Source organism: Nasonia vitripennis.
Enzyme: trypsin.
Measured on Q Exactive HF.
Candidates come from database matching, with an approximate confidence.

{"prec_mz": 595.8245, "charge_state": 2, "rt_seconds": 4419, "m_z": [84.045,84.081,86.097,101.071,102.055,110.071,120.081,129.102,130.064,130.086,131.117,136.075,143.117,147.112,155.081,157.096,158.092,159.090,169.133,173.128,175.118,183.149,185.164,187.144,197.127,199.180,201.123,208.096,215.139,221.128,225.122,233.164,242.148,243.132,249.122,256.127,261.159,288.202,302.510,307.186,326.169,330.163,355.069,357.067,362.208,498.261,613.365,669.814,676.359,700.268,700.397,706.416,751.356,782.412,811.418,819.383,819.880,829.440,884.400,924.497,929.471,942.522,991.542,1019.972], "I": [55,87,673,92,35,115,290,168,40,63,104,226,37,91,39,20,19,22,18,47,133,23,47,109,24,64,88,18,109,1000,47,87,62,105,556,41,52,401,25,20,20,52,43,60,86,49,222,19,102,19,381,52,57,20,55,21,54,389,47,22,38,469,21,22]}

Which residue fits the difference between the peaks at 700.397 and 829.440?
The step is 129.043; glutamate (E) has residue mass 129.043 and matches it.

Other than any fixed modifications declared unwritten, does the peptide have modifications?
None to report.

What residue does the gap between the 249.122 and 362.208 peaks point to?
Peak-to-peak difference 113.086; matches leucine or isoleucine (L/I), residue mass 113.084.

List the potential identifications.
* TFLESPIDLR (99%)

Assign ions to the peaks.
  84.045 imm E-H2O
  86.097 imm L/I
  102.055 imm E
  120.081 imm F
  158.092 y1-NH3
  175.118 y1
  215.139 int. LE-CO
  221.128 a2
  225.122 int. LE-H2O
  233.164 int. FL-CO
  243.132 int. LE
  249.122 b2
  261.159 int. FL
  288.202 y2
  307.186 y5(2+)
  326.169 int. PID
  330.163 int. LES
  362.208 b3
  613.365 y5
  700.397 y6
  829.440 y7
  942.522 y8

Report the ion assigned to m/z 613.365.
The annotation at m/z 613.365 is y5, which stands for the last 5 residues (PIDLR), charge 1+.

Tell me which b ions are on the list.
b2 and b3.

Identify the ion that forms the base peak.
The peak at m/z 221.128 is a2: the first 2 residues (TF), charge 1+, minus CO.

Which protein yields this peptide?
Leucine-rich repeat-containing protein 51 (100122582, A0A7M7G7C9), residues 82 to 91.